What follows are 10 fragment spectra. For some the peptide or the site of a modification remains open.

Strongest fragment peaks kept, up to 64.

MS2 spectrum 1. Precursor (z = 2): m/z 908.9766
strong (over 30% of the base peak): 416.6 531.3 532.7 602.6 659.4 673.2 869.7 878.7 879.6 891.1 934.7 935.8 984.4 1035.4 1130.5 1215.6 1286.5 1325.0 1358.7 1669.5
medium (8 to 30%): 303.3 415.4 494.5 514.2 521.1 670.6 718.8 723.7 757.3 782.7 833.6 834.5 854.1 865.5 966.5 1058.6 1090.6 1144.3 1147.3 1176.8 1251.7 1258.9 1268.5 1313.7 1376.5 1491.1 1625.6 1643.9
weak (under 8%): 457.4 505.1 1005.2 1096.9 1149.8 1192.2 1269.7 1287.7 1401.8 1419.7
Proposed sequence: [Acetyl]-LTAIDILTTC[Carbamidomethyl]AADIQR (90%)
PTMs: acetylation on the N-terminus and carbamidomethylation on C10; Molecular formula: C77H133N21O27S; Precursor error: -0.8 ppm
Annotation: 1286.5 [b12], 531.3 [y4], 934.7 [y8], 1035.4 [y9], 984.4 [b9], 673.2 [y6], 1215.6 [b11], 935.8 [y8+i], 602.6 [y5], 416.6 [y3], 303.3 [y2], 966.5 [b9-H2O], 514.2 [y4-NH3], 1376.5 [y12], 833.6 [y7], 865.5 [b8-H2O], 1268.5 [b12-H2O], 1643.9 [y15-H2O], 834.5 [y7+i], 782.7 [b7], 1401.8 [b13], 1269.7 [b12-H2O+i], 1287.7 [b12+i]

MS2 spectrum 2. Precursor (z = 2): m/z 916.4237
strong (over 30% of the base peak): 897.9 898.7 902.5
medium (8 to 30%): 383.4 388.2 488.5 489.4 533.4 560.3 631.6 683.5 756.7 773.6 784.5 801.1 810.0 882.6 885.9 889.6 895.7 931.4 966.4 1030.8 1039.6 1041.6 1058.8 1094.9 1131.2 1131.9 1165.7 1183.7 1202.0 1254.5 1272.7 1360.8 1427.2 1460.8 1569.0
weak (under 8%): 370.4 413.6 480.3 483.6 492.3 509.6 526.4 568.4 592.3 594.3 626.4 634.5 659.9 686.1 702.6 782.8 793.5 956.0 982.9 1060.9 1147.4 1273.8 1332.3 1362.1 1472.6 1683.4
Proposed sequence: EGQGEGE[Methyl]TQEAAAATAAAR (45%); EGQGE[Methyl]GETQEAAAATAAAR (30%); E[Methyl]GQGEGETQEAAAATAAAR (15%)
These differ only in where the modification sits.
Annotation for the leading candidate: 902.5 [y10], 489.4 [y5], 1131.9 [y12], 560.3 [y6], 683.5 [b7-H2O], 631.6 [y7], 1460.8 [y15], 1030.8 [y11], 1254.5 [b13-H2O], 388.2 [y4], 1183.7 [b12-H2O], 1272.7 [b13], 773.6 [y9], 1041.6 [b10-H2O], 784.5 [b8-H2O], 702.6 [y8], 370.4 [y4-H2O], 1273.8 [b13+i]

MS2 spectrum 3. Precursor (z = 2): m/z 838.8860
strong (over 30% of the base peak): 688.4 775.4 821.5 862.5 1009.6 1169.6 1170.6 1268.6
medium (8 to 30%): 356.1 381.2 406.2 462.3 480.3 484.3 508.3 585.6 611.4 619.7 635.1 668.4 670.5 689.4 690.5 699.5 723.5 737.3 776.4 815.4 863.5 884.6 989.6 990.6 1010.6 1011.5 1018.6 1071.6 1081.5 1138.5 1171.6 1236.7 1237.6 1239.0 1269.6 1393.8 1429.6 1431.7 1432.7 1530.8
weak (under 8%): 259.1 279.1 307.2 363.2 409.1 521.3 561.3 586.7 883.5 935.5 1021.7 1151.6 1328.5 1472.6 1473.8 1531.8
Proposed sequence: GFGFVC[Carbamidomethyl]FSSPEE[Methyl]ATK (75%); GFGFVC[Carbamidomethyl]FSSPE[Methyl]EATK (15%)
These differ only in where the modification sits.
Annotation for the leading candidate: 1169.6 [y10], 775.4 [y7], 1009.6 [y9], 862.5 [y8], 1170.6 [y10+i], 688.4 [y6], 1268.6 [y11], 1269.6 [y11+i], 863.5 [y8+i], 1429.6 [b13], 815.4 [b7], 776.4 [y7+i], 508.3 [b5], 585.6 [y10²⁺], 668.4 [b6], 1530.8 [b14], 1010.6 [y9+i], 480.3 [a5], 635.1 [y11²⁺], 989.6 [b9], 670.5 [y6-H2O], 699.5 [y12-H2O²⁺], 381.2 [a4], 462.3 [y4], 1151.6 [y10-H2O], 1531.8 [b14+i], 409.1 [b4], 1472.6 [y13], 1473.8 [y13+i]

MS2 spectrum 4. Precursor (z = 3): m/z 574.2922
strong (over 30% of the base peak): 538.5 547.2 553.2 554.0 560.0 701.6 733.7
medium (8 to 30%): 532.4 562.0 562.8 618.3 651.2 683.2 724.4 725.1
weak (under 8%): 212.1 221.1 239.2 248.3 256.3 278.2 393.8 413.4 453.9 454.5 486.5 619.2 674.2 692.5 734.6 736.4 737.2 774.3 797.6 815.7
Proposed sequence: [Delta:H(2)C(2)]-TKTEISEM[Oxidation]NRNISR (80%)
Annotation: 733.7 [y12²⁺], 538.5 [b9²⁺], 532.4 [y13³⁺], 683.2 [y11²⁺], 724.4 [y12-H2O²⁺], 562.0 [y9²⁺], 618.3 [y10²⁺], 453.9 [y7²⁺], 256.3 [b2], 239.2 [b2-NH3]

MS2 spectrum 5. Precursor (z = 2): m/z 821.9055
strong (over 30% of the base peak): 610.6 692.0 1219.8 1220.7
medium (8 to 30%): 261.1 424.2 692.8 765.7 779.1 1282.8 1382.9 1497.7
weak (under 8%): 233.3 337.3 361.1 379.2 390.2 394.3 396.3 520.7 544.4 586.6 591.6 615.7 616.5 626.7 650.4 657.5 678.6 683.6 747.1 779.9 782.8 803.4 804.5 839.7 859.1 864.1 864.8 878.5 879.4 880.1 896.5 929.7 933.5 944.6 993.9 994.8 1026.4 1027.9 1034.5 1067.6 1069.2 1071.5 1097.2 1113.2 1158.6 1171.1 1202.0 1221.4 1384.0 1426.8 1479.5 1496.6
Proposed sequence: [Delta:H(2)C(2)]-SFYPEEVSSMVLTK (85%)
PTMs: an acetaldehyde adduct on the N-terminus; Precursor error: +0.3 ppm
Annotation: 1219.8 [y11], 610.6 [y11²⁺], 1220.7 [y11+i], 692.0 [y12²⁺], 424.2 [b3], 765.7 [y7 or y13²⁺], 779.1 [b6], 1382.9 [y12], 1282.8 [b11], 261.1 [b2], 878.5 [b7], 1496.6 [b13], 1384.0 [y12+i], 233.3 [a2], 879.4 [b7+i], 396.3 [a3], 591.6 [y5], 864.8 [y8], 1034.5 [b9-H2O], 650.4 [b5]

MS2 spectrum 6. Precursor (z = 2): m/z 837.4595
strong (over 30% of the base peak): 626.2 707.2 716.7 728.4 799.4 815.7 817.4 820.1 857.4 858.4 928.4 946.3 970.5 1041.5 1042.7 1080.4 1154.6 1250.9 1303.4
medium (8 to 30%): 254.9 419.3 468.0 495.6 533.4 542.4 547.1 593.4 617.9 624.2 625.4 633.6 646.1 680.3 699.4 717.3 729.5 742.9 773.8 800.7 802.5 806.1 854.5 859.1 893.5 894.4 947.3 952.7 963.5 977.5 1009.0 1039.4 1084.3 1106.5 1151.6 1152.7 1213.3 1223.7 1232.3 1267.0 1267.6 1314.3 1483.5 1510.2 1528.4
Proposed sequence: ATSFLLALEPE[Methyl]LEAR (20%); ATSFLLALEPELE[Methyl]AR (20%)
These differ only in where the modification sits.
Annotation for the leading candidate: 857.4 [y7], 728.4 [y6], 817.4 [b8], 928.4 [b9-H2O], 1041.5 [y9], 799.4 [b8-H2O], 1154.6 [y10], 970.5 [y8], 858.4 [y7+i], 1042.7 [y9+i], 729.5 [y6+i], 1267.6 [y11]

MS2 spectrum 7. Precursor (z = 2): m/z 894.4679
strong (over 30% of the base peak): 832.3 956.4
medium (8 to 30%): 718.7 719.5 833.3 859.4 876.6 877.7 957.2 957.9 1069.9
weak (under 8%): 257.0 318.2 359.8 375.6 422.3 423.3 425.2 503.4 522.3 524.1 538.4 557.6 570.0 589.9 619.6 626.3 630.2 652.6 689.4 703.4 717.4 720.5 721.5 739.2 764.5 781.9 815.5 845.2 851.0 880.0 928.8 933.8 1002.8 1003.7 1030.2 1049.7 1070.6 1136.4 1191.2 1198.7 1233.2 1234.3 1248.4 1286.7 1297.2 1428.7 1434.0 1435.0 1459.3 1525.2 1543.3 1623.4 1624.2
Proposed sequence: [Delta:H(2)C(2)]-ISQSNYIPTQQDVLR (90%)
PTMs: an acetaldehyde adduct on the N-terminus; Precursor error: -0.1 ppm
Annotation: 956.4 [y8], 832.3 [b7], 833.3 [b7+i], 719.5 [b6], 859.4 [y7], 1069.9 [y9], 425.2 [b4-NH3], 815.5 [b7-NH3], 717.4 [y12²⁺], 1286.7 [b11], 720.5 [b6+i], 630.2 [y5], 538.4 [b5-H2O]

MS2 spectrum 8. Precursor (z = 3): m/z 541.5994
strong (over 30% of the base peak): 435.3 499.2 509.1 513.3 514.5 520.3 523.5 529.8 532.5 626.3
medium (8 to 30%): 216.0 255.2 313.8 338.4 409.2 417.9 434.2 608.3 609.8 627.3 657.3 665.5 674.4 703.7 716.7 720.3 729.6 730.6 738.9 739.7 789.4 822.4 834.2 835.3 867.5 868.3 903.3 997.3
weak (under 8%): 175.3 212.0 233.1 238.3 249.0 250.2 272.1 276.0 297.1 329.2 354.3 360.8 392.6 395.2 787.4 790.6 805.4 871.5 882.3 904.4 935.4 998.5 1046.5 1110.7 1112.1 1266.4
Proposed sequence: M[Oxidation]KETAE[Methyl]NYLGHTAK (85%)
PTMs: oxidation on M1 and methylation on E6; Molecular formula: C69H111N19O24S; Precursor error: -0.4 ppm
Annotation: 513.3 [y5], 626.3 [y6], 523.5 [y9²⁺], 499.2 [b8²⁺], 627.3 [y6+i], 674.4 [y12²⁺], 834.2 [b7], 738.9 [b13²⁺ or y13²⁺], 789.4 [y7], 417.9 [b7²⁺], 720.3 [b6], 703.7 [b12²⁺], 313.8 [y6²⁺], 903.3 [y8], 997.3 [b8], 665.5 [y12-H2O²⁺], 609.8 [y11²⁺], 835.3 [b7+i], 608.3 [y6-H2O], 395.2 [y7²⁺], 276.0 [b2], 998.5 [b8+i], 360.8 [b6²⁺], 790.6 [y7+i], 1110.7 [b9], 1046.5 [y9], 904.4 [y8+i]

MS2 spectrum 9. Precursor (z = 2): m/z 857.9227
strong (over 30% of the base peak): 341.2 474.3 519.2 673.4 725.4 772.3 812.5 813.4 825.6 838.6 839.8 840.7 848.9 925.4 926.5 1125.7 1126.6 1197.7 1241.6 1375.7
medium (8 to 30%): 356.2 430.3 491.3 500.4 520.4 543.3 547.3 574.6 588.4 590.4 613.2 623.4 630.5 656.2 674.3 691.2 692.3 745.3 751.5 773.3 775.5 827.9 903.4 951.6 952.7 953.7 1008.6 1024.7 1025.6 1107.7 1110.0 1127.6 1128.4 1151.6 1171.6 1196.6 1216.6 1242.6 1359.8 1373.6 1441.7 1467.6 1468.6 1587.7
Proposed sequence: [Delta:H(2)C(2)]-ASGNYATVISHNPETK (80%)
Annotation: 925.4 [y8], 812.5 [y7], 848.9 [prec-H2O²⁺], 1125.7 [y10], 673.4 [b7-H2O], 813.4 [y7+i], 474.3 [y4], 926.5 [y8+i], 1126.6 [y10+i], 519.2 [b5], 725.4 [y6], 1241.6 [b12], 590.4 [b6], 588.4 [y5], 1196.6 [y11], 1024.7 [y9], 1467.6 [b14], 491.3 [a5], 1242.6 [b12+i], 356.2 [b4], 1127.6 [b11], 903.4 [b9], 1359.8 [y12], 520.4 [b5+i], 1107.7 [y10-H2O]

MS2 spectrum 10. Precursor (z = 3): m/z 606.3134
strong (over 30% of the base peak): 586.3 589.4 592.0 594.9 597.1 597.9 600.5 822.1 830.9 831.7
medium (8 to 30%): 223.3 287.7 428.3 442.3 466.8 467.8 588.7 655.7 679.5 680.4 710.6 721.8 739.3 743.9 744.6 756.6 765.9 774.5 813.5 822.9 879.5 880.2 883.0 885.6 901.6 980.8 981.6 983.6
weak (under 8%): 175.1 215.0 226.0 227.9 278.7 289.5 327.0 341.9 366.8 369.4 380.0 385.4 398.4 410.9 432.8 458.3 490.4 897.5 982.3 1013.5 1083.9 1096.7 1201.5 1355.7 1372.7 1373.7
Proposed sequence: RLQSIGTENTE[Methyl]ENRR (50%); RLQSIGTENTEE[Methyl]NRR (25%); RLQSIGTE[Methyl]NTEENRR (5%)
These differ only in where the modification sits.
Annotation for the leading candidate: 830.9 [y14²⁺], 822.1 [b14²⁺], 600.5 [prec-H2O³⁺], 466.8 [y7²⁺], 774.5 [y13²⁺], 287.7 [y4²⁺], 981.6 [b9-H2O], 428.3 [y3-NH3], 743.9 [b13²⁺], 885.6 [b8], 710.6 [y12²⁺], 756.6 [b7], 223.3 [y3²⁺], 175.1 [y1], 1372.7 [b12], 1201.5 [y10-H2O], 398.4 [b3], 1355.7 [b12-NH3]

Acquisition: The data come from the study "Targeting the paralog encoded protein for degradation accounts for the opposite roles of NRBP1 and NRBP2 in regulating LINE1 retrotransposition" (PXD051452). The sample analysed here came from Homo sapiens. For digestion, trypsin was used. Fragments were measured at unit resolution, so match them within 0.5 m/z.